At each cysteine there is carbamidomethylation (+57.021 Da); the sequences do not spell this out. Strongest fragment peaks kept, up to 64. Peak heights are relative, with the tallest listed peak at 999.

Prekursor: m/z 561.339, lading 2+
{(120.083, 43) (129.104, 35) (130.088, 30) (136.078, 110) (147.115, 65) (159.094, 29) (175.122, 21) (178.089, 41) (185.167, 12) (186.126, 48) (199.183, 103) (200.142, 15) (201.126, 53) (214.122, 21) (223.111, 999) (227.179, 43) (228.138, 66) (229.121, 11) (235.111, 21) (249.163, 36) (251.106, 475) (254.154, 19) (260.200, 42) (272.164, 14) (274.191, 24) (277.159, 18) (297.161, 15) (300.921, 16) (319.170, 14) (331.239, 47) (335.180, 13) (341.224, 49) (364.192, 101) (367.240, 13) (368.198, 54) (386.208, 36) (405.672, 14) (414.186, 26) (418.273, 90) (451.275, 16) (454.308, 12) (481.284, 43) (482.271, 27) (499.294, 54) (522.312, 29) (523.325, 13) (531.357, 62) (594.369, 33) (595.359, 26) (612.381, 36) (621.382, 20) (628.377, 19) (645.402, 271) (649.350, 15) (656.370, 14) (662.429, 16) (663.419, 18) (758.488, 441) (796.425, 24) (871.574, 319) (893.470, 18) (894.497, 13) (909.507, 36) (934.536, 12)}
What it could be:
1. SYIINLSAIK: 99%
Molecular formula: C52H88N12O15; Calculated mass: 1120.6492 Da; Matched intensity: 80%; Backbone bonds with an ion: 8 of 9; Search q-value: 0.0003; Protein match: DNA-binding response regulator (CNY62_09160, A0A1D2KXN5); Taxon: Brochothrix thermosphacta; Stretches of unproven order: S1-Y2
Peak annotations:
223.111 a2
251.106 b2
758.488 y7
871.574 y8
645.402 y6
136.078 imm Y
199.183 int. II-CO
364.192 b3
418.273 y4
228.138 int. IN
147.115 y1
531.357 y5
201.126 int. LS
341.224 int. IIN
331.239 y3
227.179 int. II
260.200 y2
386.208 int. NLSA
249.163 int. YI-CO
129.104 y1-H2O
130.088 y1-NH3
254.154 int. LSA-H2O
628.377 y6-NH3
277.159 int. YI
200.142 int. IN-CO
272.164 int. LSA
454.308 int. IINL

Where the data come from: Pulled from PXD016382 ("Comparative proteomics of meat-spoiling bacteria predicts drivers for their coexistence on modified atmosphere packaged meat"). Sample conditions: material: bacterial cells; medium: meat simulation medium; time: exponential growth phase. Protein cleavage by trypsin. Instrument: Q Exactive HF-X (fragmentation by HCD).